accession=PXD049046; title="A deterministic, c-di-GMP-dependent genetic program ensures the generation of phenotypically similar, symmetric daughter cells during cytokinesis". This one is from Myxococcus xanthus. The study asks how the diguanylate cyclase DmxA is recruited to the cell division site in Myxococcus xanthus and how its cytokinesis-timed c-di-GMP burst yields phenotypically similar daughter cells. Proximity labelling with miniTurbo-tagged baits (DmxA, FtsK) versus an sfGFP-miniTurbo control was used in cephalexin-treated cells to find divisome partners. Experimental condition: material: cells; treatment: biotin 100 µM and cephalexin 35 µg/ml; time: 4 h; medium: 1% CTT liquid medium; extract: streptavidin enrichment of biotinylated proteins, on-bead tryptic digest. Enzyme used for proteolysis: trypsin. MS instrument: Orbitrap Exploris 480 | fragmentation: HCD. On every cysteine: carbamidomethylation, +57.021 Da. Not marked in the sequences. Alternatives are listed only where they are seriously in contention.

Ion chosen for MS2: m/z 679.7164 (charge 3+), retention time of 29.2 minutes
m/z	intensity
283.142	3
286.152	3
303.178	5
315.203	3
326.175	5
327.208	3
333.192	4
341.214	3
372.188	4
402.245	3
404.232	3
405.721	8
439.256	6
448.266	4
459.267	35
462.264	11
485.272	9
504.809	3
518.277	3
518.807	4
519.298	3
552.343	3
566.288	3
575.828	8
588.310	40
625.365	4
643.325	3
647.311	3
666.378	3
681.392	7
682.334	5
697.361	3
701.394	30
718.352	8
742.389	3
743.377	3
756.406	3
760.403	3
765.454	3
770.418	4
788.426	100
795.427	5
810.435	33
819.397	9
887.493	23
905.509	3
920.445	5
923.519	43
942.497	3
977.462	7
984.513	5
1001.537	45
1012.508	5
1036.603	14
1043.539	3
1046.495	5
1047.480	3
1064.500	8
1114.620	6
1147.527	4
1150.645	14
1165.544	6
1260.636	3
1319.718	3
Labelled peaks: 303.178 [y2 +QR]; 402.245 [y3 +V]; 459.267 [y4 +G]; 588.310 [y5 +E]; 701.394 [y6 +L]; 788.426 [y7 +S]; 887.493 [y8 +V]; 1001.537 [y9 +N]; 1114.620 [y10 +I]; 485.272 [b5]; 681.392 [b7 +PV]; 810.435 [b8 +E]; 405.721 [b8 2+]; 923.519 [b9 +L]; 462.264 [b9 2+]; 1036.603 [b10 +I]; 518.807 [b10 2+]; 1150.645 [b11 +N]; 575.828 [b11 2+]; 625.365 [b12 2+ +V]; 286.152 [y2-NH3]; 770.418 [y7-H2O]; 984.513 [y9-NH3]; 905.509 [b9-H2O]; 1319.718 [b13-NH3]; 372.188 [internal KGGE]; 439.256 [internal PVEL]; 552.343 [internal PVELI]; 666.378 [internal PVELIN]
Proposed sequence: LKGGEPVELINVSLEGVQR
Confidence: 99%
Modifications: none
Calculated mass: 2036.1266 Da
Share of listed intensity explained: 77%
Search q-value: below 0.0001
Protein: DUF2169 domain-containing protein (MXAN_2096, Q1DAJ9)
Taxon: Myxococcus xanthus
Stretches of unproven order: L1-E5, P6-V7, Q18-R19
Looks chimeric with: INTQWLLTSGTTEANAWK [z=3] - 333.192 [y2]; 404.232 [y3]; 718.352 [y6]; 756.406 [b6]; 819.397 [y7]; 920.445 [y8]; 977.462 [y9]; 1064.500 [y10]; 1165.544 [y11]